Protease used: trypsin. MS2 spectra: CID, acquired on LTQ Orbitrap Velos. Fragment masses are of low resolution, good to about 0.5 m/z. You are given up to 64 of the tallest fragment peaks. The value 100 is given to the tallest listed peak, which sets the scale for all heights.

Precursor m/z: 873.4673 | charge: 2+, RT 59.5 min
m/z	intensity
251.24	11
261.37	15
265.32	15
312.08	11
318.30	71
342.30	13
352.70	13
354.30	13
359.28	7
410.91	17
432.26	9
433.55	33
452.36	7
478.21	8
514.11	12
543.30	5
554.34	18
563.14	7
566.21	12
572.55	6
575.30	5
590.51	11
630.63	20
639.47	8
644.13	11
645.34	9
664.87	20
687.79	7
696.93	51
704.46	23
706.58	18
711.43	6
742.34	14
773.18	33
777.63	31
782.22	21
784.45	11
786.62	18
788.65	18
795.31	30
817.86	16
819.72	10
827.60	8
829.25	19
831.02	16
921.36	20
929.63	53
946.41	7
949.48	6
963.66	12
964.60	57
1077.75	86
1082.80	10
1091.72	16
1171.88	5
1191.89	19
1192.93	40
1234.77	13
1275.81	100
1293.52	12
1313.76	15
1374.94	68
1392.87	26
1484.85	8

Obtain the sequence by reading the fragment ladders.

The 2+ precursor at m/z 873.4673 corresponds to a neutral mass of 1744.920 Da.

y ladder as read from the C-terminus, with water plus a proton (19.018) as the base:
y ion 354.30: +335.28 = a stretch that the mass alone does not identify
y ion 554.34: +200.04 = a gap (could be A + E, or L/I + S, or T + V, in either order)
y ion 929.63: +375.29 = a stretch that the mass alone does not identify
y ion 1313.76: +384.13 = a stretch that the mass alone does not identify
Gap between the last y ion and the whole peptide (MH+): 432.17 = Q with the terminal +304.21

b series, N-terminal residue first, counted from a proton (1.007):
b1 433.55: +432.54 = Q with the terminal +304.21
b3 575.30: +141.75 = perhaps A + A
b4 704.46: +129.16 = E
b6 964.60: +260.14 = a gap (could be E + M, or F + L/I, or L/I + M(+15.99), or P + Y, in either order)
b7 1077.75: +113.15 = L/I
b8 1192.93: +115.18 = D
b10 1392.87: +199.94 = a gap (could be A + E, or L/I + S, or T + V, in either order)
Subtracting water and the last b ion from MH+: 335.05 = a stretch that the mass alone does not identify

Between the cleavages of b 704.46 and y 929.63, by the precursor mass: 112.84 = L/I
Between the cleavages of b 964.60 and y 929.63, by the precursor mass: 147.30 = F

Sequence with mass gaps: [iTRAQ8plex]-Q<gap 141.75>ELFLD<gap 199.94><gap 335.28>. Any L could be I.

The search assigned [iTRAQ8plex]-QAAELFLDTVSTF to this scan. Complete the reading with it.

- AA: calculated 142.074, observed 141.75
- TV: calculated 200.116, observed 199.94
- STF: calculated 335.148, observed 335.28
Total: 1744.919 Da calculated, 1744.920 Da from the precursor.

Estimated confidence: 99%
Peaks accounted for: 1275.81 b9-18 | 1077.75 b7 | 1374.94 b10-18 | 964.60 b6 | 929.63 y8 | 1192.93 b8 | 433.55 b1 | 1392.87 b10 | 704.46 b4 | 554.34 y5 | 1313.76 y12 | 354.30 y3 | 575.30 b3